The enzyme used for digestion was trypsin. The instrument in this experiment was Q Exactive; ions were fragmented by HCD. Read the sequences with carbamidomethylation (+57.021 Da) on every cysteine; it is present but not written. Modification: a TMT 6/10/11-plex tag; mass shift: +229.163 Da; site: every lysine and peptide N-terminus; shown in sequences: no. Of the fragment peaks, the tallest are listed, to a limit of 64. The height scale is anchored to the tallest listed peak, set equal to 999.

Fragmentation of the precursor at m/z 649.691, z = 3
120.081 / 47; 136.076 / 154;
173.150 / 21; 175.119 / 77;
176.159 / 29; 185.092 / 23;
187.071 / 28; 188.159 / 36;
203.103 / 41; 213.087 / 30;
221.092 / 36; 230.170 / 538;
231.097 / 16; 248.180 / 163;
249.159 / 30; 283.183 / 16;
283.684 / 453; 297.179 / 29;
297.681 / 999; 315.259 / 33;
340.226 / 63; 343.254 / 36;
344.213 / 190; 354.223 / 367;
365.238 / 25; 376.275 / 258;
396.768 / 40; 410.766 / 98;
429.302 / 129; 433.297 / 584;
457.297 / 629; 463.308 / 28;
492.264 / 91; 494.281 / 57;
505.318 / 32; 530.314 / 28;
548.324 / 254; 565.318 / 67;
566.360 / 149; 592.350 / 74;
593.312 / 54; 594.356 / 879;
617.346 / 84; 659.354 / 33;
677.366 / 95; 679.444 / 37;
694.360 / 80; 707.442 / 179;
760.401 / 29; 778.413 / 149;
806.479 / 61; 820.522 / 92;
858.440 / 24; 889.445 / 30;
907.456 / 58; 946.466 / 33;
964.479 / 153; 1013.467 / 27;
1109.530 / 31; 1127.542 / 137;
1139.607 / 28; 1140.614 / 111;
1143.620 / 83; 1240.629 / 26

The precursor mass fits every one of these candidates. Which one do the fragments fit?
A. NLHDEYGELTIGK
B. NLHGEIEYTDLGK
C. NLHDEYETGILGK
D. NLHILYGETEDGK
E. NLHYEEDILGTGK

(D)

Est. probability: 99%
Matched peaks: 376.275 -> y1, 433.297 -> y2, 548.324 -> y3, 677.366 -> y4, 778.413 -> y5, 907.456 -> y6, 964.479 -> y7, 1127.542 -> y8, 1240.629 -> y9, 344.213 -> b1, 457.297 -> b2, 594.356 -> b3, 297.681 -> b3^2+, 707.442 -> b4, 354.223 -> b4^2+, 820.522 -> b5, 410.766 -> b5^2+, 530.314 -> y3-H2O, 659.354 -> y4-H2O, 760.401 -> y5-H2O, 889.445 -> y6-H2O, 946.466 -> y7-H2O, 1109.530 -> y8-H2O, 429.302 -> a2, 566.360 -> a3, 679.444 -> a4, 187.071 -> internal GE, 203.103 -> internal ET-CO, 213.087 -> internal ET-H2O, 221.092 -> internal YG, 231.097 -> internal ET, 136.076 -> Y immonium, 230.170 -> tag ion